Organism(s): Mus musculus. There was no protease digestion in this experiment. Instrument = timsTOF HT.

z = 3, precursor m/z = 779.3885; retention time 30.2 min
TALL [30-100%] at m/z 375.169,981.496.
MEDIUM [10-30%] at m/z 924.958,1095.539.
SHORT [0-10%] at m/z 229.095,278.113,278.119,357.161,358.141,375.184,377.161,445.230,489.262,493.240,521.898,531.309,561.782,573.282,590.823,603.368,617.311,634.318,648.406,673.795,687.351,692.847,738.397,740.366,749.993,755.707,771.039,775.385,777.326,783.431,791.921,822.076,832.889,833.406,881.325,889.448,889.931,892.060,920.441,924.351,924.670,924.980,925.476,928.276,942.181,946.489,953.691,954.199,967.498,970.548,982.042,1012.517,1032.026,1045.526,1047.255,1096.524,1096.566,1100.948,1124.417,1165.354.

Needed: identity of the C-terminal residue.
Glutamine (Q)

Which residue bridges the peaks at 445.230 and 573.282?
The interval measures 128.052 and matches glutamine (Q), residue mass 128.059.

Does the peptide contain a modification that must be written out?
No, none to report.

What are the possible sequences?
{"TTELQPLHGEESRADIAIPMQ": "near certain, 99%"}

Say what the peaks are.
981.496: b18++
375.169: y3
924.958: b17++
1095.539: b20++
358.141: y3-NH3
357.161: y3-H2O
489.262: b9++
445.230: b4
946.489: y17++
775.385: b14++
573.282: b5
832.889: b15++
783.431: b7
278.119: y2
889.448: b16++

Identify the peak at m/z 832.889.
m/z 832.889 is due to b15++, that is, the first 15 residues (TTELQPLHGEESRAD), charge 2+.